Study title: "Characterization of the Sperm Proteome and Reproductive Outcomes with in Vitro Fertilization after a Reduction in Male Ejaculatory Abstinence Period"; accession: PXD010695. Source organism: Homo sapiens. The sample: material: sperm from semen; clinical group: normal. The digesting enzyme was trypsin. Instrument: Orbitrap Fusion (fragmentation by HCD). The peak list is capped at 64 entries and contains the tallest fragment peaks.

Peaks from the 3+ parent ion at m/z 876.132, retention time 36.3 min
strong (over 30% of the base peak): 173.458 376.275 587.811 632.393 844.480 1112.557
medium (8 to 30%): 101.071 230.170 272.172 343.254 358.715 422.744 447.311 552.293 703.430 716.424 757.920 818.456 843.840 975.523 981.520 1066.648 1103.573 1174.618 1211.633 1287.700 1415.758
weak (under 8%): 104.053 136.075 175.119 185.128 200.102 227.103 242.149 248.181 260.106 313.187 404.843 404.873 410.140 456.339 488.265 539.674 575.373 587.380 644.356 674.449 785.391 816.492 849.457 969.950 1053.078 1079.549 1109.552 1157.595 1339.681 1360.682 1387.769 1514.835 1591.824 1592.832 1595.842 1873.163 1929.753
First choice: [TMT6plex]-LLMEQMQALQVMYDAGQAK[TMT6plex] (99%)
Molecular formula: C109[13C]8H194N26[15N]2O33S3
Monoisotopic mass: 2625.3734 Da
Backbone bonds with an ion: 18 of 18
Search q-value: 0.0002
Protein match: Coiled-coil domain-containing protein 136 (CCDC136, Q96JN2)
Residues: 680-698
Residues the ladder does not order: none
Peak assignments:
imm(Q): 101.071
imm(M): 104.053
imm(Y): 136.075
int AL: 185.128
int QA: 200.102
tag ion: 230.170
int LQ: 242.149
int QM: 260.106
int QAL: 313.187
b1: 343.254
y1: 376.275
int MYD: 410.140
y2: 447.311
b2: 456.339
y3: 575.373
b3: 587.380
y4: 632.393
y5: 703.430
b4: 716.424
y6: 818.456
b5: 844.480
b6: 975.523
y7: 981.520
b7: 1103.573
y8: 1112.557
b8-NH3: 1157.595
b8: 1174.618
y9: 1211.633
b9: 1287.700
y10: 1339.681
a10: 1387.769
b10: 1415.758
b11: 1514.835